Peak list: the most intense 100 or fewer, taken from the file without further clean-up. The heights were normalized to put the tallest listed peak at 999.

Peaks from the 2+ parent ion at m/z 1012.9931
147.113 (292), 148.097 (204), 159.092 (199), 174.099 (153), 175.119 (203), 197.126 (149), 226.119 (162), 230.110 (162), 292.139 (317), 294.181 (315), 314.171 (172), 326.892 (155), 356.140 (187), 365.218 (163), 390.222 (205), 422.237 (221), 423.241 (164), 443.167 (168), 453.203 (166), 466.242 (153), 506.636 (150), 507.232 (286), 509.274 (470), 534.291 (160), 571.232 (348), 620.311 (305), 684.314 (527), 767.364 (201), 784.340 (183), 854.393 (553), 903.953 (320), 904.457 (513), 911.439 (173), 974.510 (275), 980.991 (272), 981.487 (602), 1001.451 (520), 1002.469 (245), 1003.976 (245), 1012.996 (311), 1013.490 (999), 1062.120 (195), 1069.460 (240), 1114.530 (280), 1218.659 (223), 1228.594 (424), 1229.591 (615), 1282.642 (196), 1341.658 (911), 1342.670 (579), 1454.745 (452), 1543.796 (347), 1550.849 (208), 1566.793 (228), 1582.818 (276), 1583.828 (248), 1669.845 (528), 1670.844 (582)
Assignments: 147.113 (y1); 292.139 (b3-CH4SO); 294.181 (y2); 356.140 (b3); 365.218 (y3); 422.237 (y4); 443.167 (b4); 466.242 (int. HSQI); 507.232 (b5-CH4SO); 509.274 (y5); 571.232 (b5); 620.311 (y6-H2O); 684.314 (b6); 767.364 (y7); 854.393 (y8); 903.953 (y16²⁺); 904.457 (y16²⁺ 13C); 911.439 (b8); 980.991 (precursor-CH4SO²⁺); 981.487 (precursor-CH4SO²⁺ 13C); 1001.451 (y9); 1003.976 (precursor-H2O²⁺); 1012.996 (precursor²⁺); 1114.530 (y10); 1228.594 (y11); 1229.591 (y11 13C); 1341.658 (y12); 1342.670 (y12 13C); 1454.745 (y13); 1582.818 (y14); 1583.828 (y14 13C); 1669.845 (y15); 1670.844 (y15 13C)
Top candidate: AM(ox)HSQILNIFSEESGAFK
Assignment confidence: 0.99
Formula: C89H137N23O29S
Cleavages seen: 15 of 17
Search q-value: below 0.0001

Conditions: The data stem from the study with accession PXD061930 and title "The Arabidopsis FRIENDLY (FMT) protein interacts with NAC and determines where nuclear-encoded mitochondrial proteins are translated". In terms of species, the sample is from Arabidopsis thaliana. Protein cleavage by trypsin. MS instrument: Q Exactive Plus.